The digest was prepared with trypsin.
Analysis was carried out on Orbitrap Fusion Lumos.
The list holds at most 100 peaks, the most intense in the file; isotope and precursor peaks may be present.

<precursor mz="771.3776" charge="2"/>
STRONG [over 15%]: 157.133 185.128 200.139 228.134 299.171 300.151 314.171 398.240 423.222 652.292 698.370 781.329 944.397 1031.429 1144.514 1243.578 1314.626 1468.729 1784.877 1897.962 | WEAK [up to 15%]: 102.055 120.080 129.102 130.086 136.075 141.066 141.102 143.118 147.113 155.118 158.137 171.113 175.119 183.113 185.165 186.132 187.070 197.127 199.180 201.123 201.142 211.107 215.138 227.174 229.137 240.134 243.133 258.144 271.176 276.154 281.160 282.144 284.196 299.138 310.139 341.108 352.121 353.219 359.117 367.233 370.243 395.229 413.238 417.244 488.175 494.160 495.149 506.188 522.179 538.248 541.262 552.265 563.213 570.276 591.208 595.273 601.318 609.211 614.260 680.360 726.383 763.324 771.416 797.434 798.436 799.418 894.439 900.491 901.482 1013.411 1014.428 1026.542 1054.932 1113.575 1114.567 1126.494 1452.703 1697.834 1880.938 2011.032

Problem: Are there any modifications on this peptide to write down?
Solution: Negative.

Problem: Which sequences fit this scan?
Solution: NLAVLSYEGGDFEK (confident, 99%)

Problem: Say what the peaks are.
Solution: 102.06: E immonium; 120.08: F immonium; 129.10: y1-H2O; 130.09: y1-NH3; 136.08: Y immonium; 143.12: internal-AV-CO; 147.11: y1; 157.13: internal-LA-CO; 158.14: internal-LA-CO isotope; 171.11: internal-AV; 183.11: internal-LS-H2O; 185.13: internal-LA; 186.13: internal-LA isotope; 187.07: internal-EG; 200.14: a2; 201.12: internal-LS; 201.14: a2 isotope; 211.11: b2-NH3; 228.13: b2; 229.14: b2 isotope; 258.14: y2-H2O; 271.18: a3; 276.15: y2; 281.16: b3-H2O; 282.14: b3-NH3; 284.20: internal-LAV; 299.17: b3; 359.12: internal-EGGD; 370.24: a4; 398.24: b4; 423.22: y3; 538.25: y4; 595.27: y5; 652.29: y6; 763.32: y7-H2O; 781.33: y7; 944.40: y8; 1013.41: y9-H2O; 1031.43: y9; 1126.49: y10-H2O; 1144.51: y10; 1243.58: y11; 1314.63: y12

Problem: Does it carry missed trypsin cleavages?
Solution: None present.

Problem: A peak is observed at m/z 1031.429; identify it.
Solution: The peak at m/z 1031.429 comes from y9, that is, the last 9 residues (SYEGGDFEK), charge 1+.

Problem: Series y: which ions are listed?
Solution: y1, y2, y3, y4, y5, y6, y7, y8, y9, y10, y11 and y12.